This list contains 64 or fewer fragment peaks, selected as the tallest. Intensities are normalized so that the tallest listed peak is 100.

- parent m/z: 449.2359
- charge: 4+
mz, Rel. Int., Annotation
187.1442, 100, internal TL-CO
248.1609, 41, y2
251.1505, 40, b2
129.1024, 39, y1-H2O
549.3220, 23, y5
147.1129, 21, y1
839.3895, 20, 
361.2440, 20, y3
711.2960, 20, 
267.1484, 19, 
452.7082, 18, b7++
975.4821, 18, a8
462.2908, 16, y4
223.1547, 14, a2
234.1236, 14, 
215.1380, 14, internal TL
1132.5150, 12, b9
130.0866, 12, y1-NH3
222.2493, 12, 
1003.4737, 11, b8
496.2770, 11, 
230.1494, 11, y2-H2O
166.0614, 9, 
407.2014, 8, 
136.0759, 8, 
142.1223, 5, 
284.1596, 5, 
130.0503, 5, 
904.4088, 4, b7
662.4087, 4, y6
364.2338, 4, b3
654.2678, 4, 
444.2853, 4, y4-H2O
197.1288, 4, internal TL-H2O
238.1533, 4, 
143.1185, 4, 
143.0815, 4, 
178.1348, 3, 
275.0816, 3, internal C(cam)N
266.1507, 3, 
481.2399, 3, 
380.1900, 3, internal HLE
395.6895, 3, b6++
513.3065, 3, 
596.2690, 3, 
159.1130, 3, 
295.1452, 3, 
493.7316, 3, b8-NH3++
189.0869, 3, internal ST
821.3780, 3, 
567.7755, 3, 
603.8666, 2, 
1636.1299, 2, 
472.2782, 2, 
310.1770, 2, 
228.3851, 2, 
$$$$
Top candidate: LHLEHC(cam)NVELSTLTK, 99%
Molecular formula: C77H128N22O25S; Calculated monoisotopic mass: 1792.9142 Da; Bond coverage: 11 of 14; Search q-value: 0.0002; Protein: Adenosylhomocysteinase (BJF96_g5168, A0A2J8F7L7); Location: 414-428; Observed mass: 1792.914 Da

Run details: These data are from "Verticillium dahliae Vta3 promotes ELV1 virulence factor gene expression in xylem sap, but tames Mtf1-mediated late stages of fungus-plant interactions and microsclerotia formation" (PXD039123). The sample material stems from Verticillium dahliae JR2. The study examines how the transcription factor Vta3 of the tomato wilt fungus Verticillium dahliae controls virulence genes and the regulator Mtf1. For proteomics, GFP-Trap pull-downs from the wild type, a free-GFP strain and a Vta3-GFP strain tested whether Mtf1 co-purifies with Vta3. Mycelium grown 5 days in potato dextrose medium; protein extraction, GFP-Trap agarose pull-down, chloroform-methanol extraction, trypsin digest with RapiGest, StageTip cleanup; nanoLC-MS/MS on Q Exactive HF (HCD), MaxQuant/Perseus label-free analysis. Experimental condition: strain: JR2; material: mycelium; medium: potato dextrose medium; time: 5 days growth; extract: GFP-Trap pull-down eluate. The enzyme used for digestion was trypsin. The spectra were recorded on Q Exactive HF. The software merged each recognised isotope cluster into one peak at charge 1.